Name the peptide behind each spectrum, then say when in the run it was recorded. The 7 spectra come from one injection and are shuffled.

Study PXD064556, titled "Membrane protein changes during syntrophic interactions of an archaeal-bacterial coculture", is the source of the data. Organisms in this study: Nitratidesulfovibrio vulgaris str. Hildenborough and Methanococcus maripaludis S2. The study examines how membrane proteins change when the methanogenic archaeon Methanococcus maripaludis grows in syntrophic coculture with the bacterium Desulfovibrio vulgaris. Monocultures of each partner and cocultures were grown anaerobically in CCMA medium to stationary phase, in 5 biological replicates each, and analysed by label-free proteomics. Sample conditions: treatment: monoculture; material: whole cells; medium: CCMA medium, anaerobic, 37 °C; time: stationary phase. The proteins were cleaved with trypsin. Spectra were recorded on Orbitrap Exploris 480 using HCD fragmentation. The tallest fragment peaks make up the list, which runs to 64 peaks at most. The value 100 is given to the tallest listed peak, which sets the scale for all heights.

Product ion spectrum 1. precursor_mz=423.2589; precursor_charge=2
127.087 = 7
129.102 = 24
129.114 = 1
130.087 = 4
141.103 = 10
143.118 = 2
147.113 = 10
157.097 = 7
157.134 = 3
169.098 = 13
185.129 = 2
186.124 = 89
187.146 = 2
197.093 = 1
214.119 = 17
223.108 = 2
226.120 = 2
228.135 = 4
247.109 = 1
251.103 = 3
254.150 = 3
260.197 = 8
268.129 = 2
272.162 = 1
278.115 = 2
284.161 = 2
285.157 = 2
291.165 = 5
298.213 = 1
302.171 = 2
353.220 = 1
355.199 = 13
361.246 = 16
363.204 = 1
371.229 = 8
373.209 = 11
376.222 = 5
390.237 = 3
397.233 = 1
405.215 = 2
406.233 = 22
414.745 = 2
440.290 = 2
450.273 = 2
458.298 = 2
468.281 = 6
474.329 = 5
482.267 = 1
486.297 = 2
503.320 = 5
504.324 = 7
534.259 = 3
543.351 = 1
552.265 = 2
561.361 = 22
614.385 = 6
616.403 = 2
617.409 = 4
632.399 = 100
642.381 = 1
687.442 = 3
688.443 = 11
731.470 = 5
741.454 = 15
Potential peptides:
1) NVASLTIK 99%
Ion assignments: y1-H2O at 129.102 | y1-NH3 at 130.087 | y1 at 147.113 | a2 at 186.124 | b2-NH3 at 197.093 | b2 at 214.119 | int ASL-H2O at 254.150 | y2 at 260.197 | b3-NH3 at 268.129 | int ASL at 272.162 | int SLT-H2O at 284.161 | b3 at 285.157 | int SLT at 302.171 | y3 at 361.246 | int VASL at 371.229 | int ASLT at 373.209 | precursor-NH3++ at 414.745 | y4 at 474.329 | y5-H2O at 543.351 | y5 at 561.361 | y6-H2O at 614.385 | y6 at 632.399 | y7 at 731.470
Further peaks fit a co-eluting peptide: GVAIIVSGK [z=2] - b2 at 157.097 | b3 at 228.135 | y3 at 291.165 | y4 at 390.237 | y5 at 503.320 | y6 at 616.403 | y7 at 687.442
RT (min): 18.4

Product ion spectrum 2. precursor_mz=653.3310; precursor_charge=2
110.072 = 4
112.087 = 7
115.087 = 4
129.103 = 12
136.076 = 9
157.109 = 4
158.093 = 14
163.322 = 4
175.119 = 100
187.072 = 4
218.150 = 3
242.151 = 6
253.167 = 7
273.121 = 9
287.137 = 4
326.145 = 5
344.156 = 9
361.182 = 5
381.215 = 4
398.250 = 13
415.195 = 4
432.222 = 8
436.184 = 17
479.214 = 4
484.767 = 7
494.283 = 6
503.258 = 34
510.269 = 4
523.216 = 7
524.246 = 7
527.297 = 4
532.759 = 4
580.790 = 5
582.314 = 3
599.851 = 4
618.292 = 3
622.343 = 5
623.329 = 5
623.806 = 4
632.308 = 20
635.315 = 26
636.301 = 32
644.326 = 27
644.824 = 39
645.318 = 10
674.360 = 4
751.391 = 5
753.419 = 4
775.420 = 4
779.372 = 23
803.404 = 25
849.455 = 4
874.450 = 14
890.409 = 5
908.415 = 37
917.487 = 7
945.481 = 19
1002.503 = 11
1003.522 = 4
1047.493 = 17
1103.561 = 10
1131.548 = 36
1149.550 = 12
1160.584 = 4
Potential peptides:
1) GALREFEAAGER 99%
Ion assignments: imm R-NH3 at 112.087 | y1-H2O at 157.109 | y1-NH3 at 158.093 | y1 at 175.119 | int GE at 187.072 | b3 at 242.151 | y2-NH3 at 287.137 | y3-NH3 at 344.156 | y3 at 361.182 | b4 at 398.250 | y4-NH3 at 415.195 | y4 at 432.222 | y5 at 503.258 | b5-NH3 at 510.269 | y9-NH3++ at 524.246 | b5 at 527.297 | y9++ at 532.759 | y10-NH3++ at 580.790 | y6 at 632.308 | precursor-H2O++ at 644.326 | precursor-NH3++ at 644.824 | b6 at 674.360 | y7 at 779.372 | b7 at 803.404 | b8 at 874.450 | y8-H2O at 890.409 | y8 at 908.415 | a9 at 917.487 | b9 at 945.481 | b10 at 1002.503 | y9-NH3 at 1047.493 | b11 at 1131.548 | y10-NH3 at 1160.584
RT (min): 17.9

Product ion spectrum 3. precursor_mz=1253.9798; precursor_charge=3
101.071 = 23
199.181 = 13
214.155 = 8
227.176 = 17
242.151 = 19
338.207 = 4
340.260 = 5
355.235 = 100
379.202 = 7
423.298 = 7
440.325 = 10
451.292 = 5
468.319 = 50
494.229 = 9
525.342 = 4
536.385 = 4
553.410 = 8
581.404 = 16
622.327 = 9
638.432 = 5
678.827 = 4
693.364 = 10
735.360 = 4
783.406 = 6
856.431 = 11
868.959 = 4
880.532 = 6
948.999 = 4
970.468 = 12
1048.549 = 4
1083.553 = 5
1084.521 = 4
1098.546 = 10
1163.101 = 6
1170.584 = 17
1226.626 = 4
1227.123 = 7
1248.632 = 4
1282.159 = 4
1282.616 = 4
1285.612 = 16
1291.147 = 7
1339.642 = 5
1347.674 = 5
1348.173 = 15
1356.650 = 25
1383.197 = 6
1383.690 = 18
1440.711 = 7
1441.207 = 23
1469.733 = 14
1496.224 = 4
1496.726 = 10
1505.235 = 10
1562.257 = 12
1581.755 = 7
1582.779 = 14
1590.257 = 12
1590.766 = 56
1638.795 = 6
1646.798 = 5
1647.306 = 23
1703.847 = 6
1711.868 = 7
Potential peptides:
1) LLQILGNQDANQQEVAEAIELLADSINYAKDTMK 99%
Ion assignments: imm Q at 101.071 | a2 at 199.181 | int LQ-CO at 214.155 | b2 at 227.176 | int LQ at 242.151 | b3-NH3 at 338.207 | b3 at 355.235 | y3 at 379.202 | a4 at 440.325 | b4-NH3 at 451.292 | b4 at 468.319 | y4 at 494.229 | a5 at 553.410 | b5 at 581.404 | y5 at 622.327 | b6 at 638.432 | y12++ at 678.827 | y6 at 693.364 | y13++ at 735.360 | y14-NH3++ at 783.406 | y7 at 856.431 | b8 at 880.532 | y8 at 970.468 | y19++ at 1048.549 | y9 at 1083.553 | y10 at 1170.584 | y22++ at 1226.626 | y22++ 13C at 1227.123 | y11 at 1285.612 | y12-NH3 at 1339.642 | y24++ at 1347.674 | y24++ 13C at 1348.173 | y12 at 1356.650 | y25++ at 1383.197 | y25++ 13C at 1383.690 | y26++ at 1440.711 | y13 at 1469.733 | y27-NH3++ at 1496.224 | y27-NH3++ 13C at 1496.726 | y29-NH3++ at 1581.755 | y29++ at 1590.257 | y30++ at 1646.798 | y15 at 1711.868
RT (min): 56.2

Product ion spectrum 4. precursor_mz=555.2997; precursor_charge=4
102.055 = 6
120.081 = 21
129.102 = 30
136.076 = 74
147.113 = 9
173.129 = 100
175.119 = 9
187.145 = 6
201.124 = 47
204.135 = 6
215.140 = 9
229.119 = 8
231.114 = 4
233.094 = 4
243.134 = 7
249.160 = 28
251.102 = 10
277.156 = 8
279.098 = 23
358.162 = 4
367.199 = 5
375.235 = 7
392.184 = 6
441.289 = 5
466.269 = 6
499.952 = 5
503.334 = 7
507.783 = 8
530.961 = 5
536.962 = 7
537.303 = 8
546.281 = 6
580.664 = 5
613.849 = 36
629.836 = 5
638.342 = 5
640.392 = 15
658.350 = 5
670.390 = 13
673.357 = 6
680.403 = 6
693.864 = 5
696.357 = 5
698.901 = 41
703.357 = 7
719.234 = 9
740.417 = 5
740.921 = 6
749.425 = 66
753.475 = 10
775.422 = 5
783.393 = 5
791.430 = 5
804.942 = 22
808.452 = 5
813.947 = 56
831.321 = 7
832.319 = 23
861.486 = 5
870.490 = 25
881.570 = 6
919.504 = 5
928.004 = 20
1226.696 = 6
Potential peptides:
1) SLYDIETGIDTEKLHKISR 99%
Ion assignments: imm E at 102.055 | imm Y at 136.076 | a2 at 173.129 | y1 at 175.119 | b2 at 201.124 | int IE-CO at 215.140 | int DI at 229.119 | int IE at 243.134 | int LY-CO at 249.160 | int YD-CO at 251.102 | int LY at 277.156 | int YD at 279.098 | int DIE at 358.162 | y3 at 375.235 | int LYD at 392.184 | y7++ at 441.289 | y12+++ at 466.269 | y13+++ at 499.952 | y4 at 503.334 | y15+++ at 580.664 | y10++ at 613.849 | y5 at 640.392 | y11++ at 670.390 | y17+++ at 673.357 | y12++ at 698.901 | y13-H2O++ at 740.417 | y13-H2O++ 13C at 740.921 | y13++ at 749.425 | y6 at 753.475 | y14-H2O++ at 804.942 | y14++ at 813.947 | y15-H2O++ at 861.486 | y15++ at 870.490 | y7 at 881.570 | y16++ at 928.004 | y10 at 1226.696
RT (min): 26.0

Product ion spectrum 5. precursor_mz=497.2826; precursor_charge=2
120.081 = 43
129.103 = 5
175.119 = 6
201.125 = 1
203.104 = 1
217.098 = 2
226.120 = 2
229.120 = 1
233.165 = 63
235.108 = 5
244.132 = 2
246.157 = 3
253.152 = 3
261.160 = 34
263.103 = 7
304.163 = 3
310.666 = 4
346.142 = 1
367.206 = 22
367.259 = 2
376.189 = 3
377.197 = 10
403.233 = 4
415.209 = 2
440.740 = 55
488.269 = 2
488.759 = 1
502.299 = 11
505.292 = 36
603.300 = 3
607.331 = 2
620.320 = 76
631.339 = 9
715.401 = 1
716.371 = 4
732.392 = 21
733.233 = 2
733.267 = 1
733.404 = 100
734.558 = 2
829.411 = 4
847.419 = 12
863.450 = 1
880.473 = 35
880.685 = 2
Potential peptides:
1) IFIDKMAR 99%
Ion assignments: imm F at 120.081 | y1 at 175.119 | int ID-CO at 201.125 | int ID at 229.120 | a2 at 233.165 | int DK at 244.132 | y2 at 246.157 | y4++ at 253.152 | b2 at 261.160 | y5++ at 310.666 | y6++ at 367.206 | int FID at 376.189 | y3 at 377.197 | y7++ at 440.740 | y4 at 505.292 | y5 at 620.320 | y6-H2O at 715.401 | y6-NH3 at 716.371 | y6 at 733.404 | y7-NH3 at 863.450 | y7 at 880.473
Further peaks fit a co-eluting peptide: FDTEVVRE [z=2] - b2 at 263.103 | y2 at 304.163 | y3 at 403.233 | y4 at 502.299 | y5 at 631.339 | y6 at 732.392 | y7 at 847.419
RT (min): 18.4

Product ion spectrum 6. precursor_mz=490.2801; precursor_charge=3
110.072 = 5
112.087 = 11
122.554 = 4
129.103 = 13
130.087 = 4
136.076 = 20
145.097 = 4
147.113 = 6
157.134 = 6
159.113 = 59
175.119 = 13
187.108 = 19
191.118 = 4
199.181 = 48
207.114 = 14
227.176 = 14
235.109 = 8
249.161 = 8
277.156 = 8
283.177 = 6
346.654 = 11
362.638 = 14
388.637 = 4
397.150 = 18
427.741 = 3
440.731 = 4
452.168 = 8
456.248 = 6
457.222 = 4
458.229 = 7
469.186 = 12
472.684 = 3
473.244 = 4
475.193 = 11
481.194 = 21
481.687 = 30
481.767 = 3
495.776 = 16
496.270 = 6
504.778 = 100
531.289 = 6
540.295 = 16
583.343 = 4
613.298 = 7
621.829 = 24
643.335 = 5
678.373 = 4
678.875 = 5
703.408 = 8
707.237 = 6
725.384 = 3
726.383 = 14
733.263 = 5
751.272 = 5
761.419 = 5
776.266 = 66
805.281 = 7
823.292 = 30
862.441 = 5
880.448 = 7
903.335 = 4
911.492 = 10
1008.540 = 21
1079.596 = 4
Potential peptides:
1) IIYAPGKIEEAHK 99%
Ion assignments: imm H at 110.072 | y1-H2O at 129.103 | y1-NH3 at 130.087 | imm Y at 136.076 | y1 at 147.113 | a2 at 199.181 | int YA-CO at 207.114 | b2 at 227.176 | int YA at 235.109 | int IY-CO at 249.161 | int IY at 277.156 | int PGK at 283.177 | y7++ at 427.741 | y8++ at 456.248 | y9-H2O++ at 495.776 | y9-NH3++ at 496.270 | y9++ at 504.778 | y10-H2O++ at 531.289 | y10++ at 540.295 | y5 at 613.298 | y11++ at 621.829 | y12++ at 678.373 | y12++ 13C at 678.875 | y6 at 726.383 | y8 at 911.492 | y9 at 1008.540 | y10 at 1079.596
RT (min): 14.5

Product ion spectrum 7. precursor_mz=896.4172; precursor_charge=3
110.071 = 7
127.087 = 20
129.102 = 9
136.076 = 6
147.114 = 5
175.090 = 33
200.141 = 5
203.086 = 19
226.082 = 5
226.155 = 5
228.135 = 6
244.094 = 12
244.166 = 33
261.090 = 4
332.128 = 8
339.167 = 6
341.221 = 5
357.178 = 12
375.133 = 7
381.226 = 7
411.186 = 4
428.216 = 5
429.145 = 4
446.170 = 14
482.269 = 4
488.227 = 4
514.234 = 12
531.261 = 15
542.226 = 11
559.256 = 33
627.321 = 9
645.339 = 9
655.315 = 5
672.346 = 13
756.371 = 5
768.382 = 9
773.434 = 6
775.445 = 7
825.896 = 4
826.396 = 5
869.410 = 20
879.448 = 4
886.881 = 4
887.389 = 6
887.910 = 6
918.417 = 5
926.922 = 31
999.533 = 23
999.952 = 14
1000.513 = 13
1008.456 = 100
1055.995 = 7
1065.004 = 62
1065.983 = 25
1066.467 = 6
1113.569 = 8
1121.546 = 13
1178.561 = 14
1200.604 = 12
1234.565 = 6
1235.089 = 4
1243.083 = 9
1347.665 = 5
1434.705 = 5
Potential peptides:
1) AMENLIYDSDTSFSNPEKYTHPK 99%
Ion assignments: imm H at 110.071 | y1-H2O at 129.102 | imm Y at 136.076 | y1 at 147.114 | a2 at 175.090 | int NL-CO at 200.141 | b2 at 203.086 | int EN-H2O at 226.082 | y2-H2O at 226.155 | int NL at 228.135 | int EN at 244.094 | y2 at 244.166 | int ME at 261.090 | b3 at 332.128 | int ENL-H2O at 339.167 | int NLI at 341.221 | int ENL at 357.178 | int MEN at 375.133 | y3 at 381.226 | b4-NH3 at 429.145 | b4 at 446.170 | y4 at 482.269 | a5 at 531.261 | b5-NH3 at 542.226 | b5 at 559.256 | y5-H2O at 627.321 | y5 at 645.339 | b6-NH3 at 655.315 | b6 at 672.346 | int PEKYTH at 756.371 | y13++ at 768.382 | y6 at 773.434 | y14++ at 825.896 | y14++ 13C at 826.396 | y15++ at 869.410 | y16-NH3++ at 918.417 | y16++ at 926.922 | y8 at 999.533 | y17-NH3++ at 999.952 | y17++ at 1008.456 | y18-H2O++ at 1055.995 | y18++ at 1065.004 | y9 at 1113.569 | y19++ at 1121.546 | y20++ at 1178.561 | y10 at 1200.604 | y21-NH3++ at 1234.565 | y21++ at 1243.083 | y11 at 1347.665 | y12 at 1434.705
RT (min): 28.1